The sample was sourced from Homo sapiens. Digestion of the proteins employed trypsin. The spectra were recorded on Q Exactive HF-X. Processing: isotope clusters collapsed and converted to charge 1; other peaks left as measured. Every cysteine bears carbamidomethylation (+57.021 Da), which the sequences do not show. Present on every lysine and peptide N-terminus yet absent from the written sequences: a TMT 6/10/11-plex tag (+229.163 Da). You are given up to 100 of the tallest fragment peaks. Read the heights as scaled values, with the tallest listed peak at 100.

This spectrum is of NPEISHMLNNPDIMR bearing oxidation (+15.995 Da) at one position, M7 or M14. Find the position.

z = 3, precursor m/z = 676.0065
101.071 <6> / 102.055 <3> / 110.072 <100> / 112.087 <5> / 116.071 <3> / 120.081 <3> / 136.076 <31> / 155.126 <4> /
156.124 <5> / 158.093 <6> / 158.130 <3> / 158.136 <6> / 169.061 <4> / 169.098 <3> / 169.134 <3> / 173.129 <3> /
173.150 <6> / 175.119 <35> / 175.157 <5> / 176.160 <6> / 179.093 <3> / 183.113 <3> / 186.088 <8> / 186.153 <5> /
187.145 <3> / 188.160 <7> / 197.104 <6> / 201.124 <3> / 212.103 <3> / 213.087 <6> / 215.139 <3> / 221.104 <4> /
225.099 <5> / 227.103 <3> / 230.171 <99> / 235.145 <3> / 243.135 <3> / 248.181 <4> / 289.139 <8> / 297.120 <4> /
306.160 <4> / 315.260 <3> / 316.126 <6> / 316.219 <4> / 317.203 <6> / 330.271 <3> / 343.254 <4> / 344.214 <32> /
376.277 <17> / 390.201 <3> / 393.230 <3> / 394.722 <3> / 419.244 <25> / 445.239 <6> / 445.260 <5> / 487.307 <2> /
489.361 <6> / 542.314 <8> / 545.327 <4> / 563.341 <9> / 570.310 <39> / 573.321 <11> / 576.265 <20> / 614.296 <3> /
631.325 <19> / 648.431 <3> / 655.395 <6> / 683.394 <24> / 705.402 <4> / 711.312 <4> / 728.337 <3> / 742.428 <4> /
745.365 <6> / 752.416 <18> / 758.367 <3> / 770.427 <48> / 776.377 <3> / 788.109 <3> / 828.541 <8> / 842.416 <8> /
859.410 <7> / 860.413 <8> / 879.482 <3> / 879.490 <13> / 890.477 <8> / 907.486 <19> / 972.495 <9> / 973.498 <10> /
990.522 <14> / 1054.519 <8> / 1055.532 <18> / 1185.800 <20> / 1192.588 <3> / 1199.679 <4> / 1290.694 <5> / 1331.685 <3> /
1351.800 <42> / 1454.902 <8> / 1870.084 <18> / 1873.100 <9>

The modification is placed on M7, which gives NPEISHM[+15.9949]LNNPDIMR. M7, not M14, is consistent with y3 at 419.244, y5 at 631.325 and y8 at 972.495.

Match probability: 99%
Identified fragments:
102.06	imm(E)
110.07	imm(H)
112.09	imm(R-17)
158.09	y1-17
173.13	int(IS-28)
175.12	y1
183.11	int(IS-18)
197.10	int(SH-28)
201.12	int(IS)
212.10	int(NP)
213.09	int(PD)
215.14	int(EI-28)
225.10	int(SH)
227.10	int(PE)
230.17	tag ion
243.14	int(EI)
306.16	y2
316.22	a1
344.21	b1
419.24	y3
445.24	b6-18(2+)
542.31	a3
570.31	b3
614.30	y5-17
631.33	y5
655.40	a4
683.39	b4
711.31	int(PEISHM[+15.9949])
728.34	y6-17
742.43	a5
745.37	y6
752.42	b5-18
770.43	b5
859.41	y7
879.49	a6
907.49	b6
972.50	y8
973.50	y8 M+1
990.52	b7-64
1054.52	b7
1055.53	y9-64
1192.59	y10-64
1331.69	b10-64